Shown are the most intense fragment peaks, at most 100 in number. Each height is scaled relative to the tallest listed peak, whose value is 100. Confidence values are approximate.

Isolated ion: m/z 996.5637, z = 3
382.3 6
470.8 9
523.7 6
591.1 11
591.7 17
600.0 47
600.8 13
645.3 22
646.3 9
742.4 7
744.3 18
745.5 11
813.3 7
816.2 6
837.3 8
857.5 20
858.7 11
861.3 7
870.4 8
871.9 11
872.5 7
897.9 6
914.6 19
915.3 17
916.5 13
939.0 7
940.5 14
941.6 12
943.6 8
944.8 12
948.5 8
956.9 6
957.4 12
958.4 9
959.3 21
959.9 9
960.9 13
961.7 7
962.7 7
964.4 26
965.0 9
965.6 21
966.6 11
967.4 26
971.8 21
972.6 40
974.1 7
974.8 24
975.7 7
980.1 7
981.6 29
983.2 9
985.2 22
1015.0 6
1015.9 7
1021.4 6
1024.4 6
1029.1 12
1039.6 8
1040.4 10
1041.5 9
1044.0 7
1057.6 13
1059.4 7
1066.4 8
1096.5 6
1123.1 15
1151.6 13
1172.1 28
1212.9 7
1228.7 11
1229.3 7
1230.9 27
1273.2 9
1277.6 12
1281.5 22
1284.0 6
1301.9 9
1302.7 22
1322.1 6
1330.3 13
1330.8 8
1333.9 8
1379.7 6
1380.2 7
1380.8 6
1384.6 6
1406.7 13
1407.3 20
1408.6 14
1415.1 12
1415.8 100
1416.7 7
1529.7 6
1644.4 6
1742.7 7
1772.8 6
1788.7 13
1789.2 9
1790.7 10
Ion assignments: 742.4: y(4); 870.4: y(5); 971.8: y(6); 600.0: y(8)^2+; 871.9: y(13)^2+; 1015.0: y(16)^2+; 1172.1: y(19)^2+; 1229.3: y(20)^2+; 1273.2: y(21)^2+; 645.3: b(4); 744.3: b(5); 857.5: b(6); 1057.6: b(8); 1788.7: b(15); 959.3: b(16)^2+; 1123.1: b(19)^2+; 1301.9: b(20)^2+; 1407.3: b(22)^2+; 940.5: b(7)-H2O; 1039.6: b(8)-H2O; 646.3: b(4) isotope
Likeliest peptide: (tmt)-VNSDVLTVSTVNSQDQVTQK(tmt)PLR selected as M+1 [weak]; else (tmt)-VNSDVLTVSTVNSQDQ(deam)VTQK(tmt)PLR [very weak]; else (tmt)-VNSDVLTVSTVNSQ(deam)DQVTQK(tmt)PLR [very weak]

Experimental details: The origin of the sample is Escherichia coli. Recorded for this sample: strain: DH5-alpha; material: cell lysate digest; medium: LB broth. The enzyme used for digestion was trypsin. How were the spectra acquired? On Orbitrap Fusion, using CID. Expect fragment mass errors of up to 0.5 m/z.